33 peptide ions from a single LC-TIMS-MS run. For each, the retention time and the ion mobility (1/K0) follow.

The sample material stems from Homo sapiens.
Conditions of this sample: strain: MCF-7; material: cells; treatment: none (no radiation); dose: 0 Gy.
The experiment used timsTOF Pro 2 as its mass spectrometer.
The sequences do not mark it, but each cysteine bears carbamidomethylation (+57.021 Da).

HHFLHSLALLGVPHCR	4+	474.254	27.9	0.830
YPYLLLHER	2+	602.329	30.2	0.954
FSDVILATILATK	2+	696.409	79.8	1.048
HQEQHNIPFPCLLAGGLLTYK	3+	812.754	68.8	0.954
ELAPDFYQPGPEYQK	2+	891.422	40.2	1.098
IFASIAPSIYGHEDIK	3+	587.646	44.9	0.932
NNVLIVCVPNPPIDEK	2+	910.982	57.8	1.127
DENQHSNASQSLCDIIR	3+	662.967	30.5	0.842
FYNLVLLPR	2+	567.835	61.0	0.904
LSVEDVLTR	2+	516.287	43.0	0.857
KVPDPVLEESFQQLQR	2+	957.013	46.9	1.145
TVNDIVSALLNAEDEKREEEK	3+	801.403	60.1	1.028
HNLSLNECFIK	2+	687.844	29.4	0.996
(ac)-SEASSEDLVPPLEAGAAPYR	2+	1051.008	63.7	1.221
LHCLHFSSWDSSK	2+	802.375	20.3	1.075
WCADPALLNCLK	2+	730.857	54.6	1.007
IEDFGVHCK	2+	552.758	9.7	0.886
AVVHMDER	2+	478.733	3.3	0.846
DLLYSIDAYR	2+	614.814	53.7	0.951
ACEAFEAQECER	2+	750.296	10.3	1.005
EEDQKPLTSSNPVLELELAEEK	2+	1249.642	56.1	1.328
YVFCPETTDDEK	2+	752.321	23.2	1.016
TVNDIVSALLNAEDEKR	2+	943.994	69.1	1.234
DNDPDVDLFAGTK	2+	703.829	42.2	0.967
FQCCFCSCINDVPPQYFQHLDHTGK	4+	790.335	50.4	0.970
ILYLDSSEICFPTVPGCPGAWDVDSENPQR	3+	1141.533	80.5	1.080
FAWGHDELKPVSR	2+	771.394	23.2	1.073
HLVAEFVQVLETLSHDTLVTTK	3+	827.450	87.5	1.063
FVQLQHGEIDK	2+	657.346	14.3	0.978
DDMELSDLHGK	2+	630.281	17.1	0.926
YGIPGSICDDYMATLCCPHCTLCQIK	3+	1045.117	62.5	1.075
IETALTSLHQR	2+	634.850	14.8	0.995
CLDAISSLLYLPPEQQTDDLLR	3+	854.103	82.7	0.954